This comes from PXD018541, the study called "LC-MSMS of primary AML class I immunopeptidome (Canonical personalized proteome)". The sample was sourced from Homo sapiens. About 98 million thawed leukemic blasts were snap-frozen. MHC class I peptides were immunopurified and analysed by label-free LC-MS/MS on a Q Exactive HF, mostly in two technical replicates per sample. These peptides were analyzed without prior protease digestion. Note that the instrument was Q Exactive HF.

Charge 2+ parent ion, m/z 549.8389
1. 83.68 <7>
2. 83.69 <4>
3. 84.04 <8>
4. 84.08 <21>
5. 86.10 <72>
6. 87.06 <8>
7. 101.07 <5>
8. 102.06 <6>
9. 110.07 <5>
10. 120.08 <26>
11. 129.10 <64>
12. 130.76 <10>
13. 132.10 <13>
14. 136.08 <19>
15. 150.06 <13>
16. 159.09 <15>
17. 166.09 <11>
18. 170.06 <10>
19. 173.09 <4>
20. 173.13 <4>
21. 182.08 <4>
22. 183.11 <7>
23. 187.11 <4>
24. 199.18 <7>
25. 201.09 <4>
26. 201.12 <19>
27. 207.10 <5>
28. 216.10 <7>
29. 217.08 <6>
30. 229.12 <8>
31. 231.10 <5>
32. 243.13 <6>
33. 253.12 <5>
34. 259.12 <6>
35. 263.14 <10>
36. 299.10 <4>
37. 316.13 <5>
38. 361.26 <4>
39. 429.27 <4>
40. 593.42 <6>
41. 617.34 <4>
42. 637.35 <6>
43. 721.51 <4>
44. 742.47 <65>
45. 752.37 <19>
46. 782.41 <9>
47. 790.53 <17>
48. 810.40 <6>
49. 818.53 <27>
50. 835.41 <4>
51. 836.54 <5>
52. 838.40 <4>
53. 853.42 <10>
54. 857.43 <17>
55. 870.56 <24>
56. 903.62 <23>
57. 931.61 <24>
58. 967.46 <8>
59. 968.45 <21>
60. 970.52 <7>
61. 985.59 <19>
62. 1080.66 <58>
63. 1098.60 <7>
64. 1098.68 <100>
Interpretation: EVKPRILLM [highly likely]
Modified residues: none; Molecular formula: C50H91N13O12S; Theoretical neutral mass: 1097.6631 Da; Precursor mass error: +0.1 ppm; Share of listed intensity explained: 44%; Bond coverage: 4 of 8; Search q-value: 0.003; Source protein: Ras-related GTP-binding protein D (RRAGD, Q9NQL2); Order not fixed by the main ion series: E1-V2, P4-L7
What each peak is: immonium E-H2O at 84.04, immonium K-NH3 at 84.08, immonium L/I at 86.10, a1 at 102.06, y1 at 150.06, a2 at 201.12, b2 at 229.12, y2 at 263.14, int. PRILL at 593.42, y6 at 742.47, b7-H2O at 818.53, b7 at 836.54, y7 at 870.56, b8-H2O at 931.61, precursor at 1098.68